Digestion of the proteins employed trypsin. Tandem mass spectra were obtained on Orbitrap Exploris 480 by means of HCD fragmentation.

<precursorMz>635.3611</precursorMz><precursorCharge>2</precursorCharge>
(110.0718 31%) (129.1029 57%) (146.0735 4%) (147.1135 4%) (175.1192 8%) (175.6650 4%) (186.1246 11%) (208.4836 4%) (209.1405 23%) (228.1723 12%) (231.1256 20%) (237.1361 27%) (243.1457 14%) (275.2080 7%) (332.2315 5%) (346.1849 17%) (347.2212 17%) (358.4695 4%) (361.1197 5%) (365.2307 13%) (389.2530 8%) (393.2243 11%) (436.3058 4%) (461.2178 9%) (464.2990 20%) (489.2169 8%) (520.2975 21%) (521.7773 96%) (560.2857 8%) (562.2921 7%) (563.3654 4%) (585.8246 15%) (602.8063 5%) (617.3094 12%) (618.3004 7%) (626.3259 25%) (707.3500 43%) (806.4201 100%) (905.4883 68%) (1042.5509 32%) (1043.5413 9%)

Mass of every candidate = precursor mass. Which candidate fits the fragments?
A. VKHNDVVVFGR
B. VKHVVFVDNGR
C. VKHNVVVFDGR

B, namely VKHVVFVDNGR.

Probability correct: 99%
Peak annotations:
immonium H 110.0718
y(1)+ 175.1192
internal HV-CO 209.1405
b(2)+ 228.1723
internal HV 237.1361
y(3)+ 346.1849
b(3)-H2O+ 347.2212
b(3)+ 365.2307
a(4)+ 436.3058
y(4)+ 461.2178
b(4)+ 464.2990
y(9)++ 521.7773
y(5)+ 560.2857
b(5)+ 563.3654
y(10)++ 585.8246
y(6)+ 707.3500
y(7)+ 806.4201
y(8)+ 905.4883
y(9)+ 1042.5509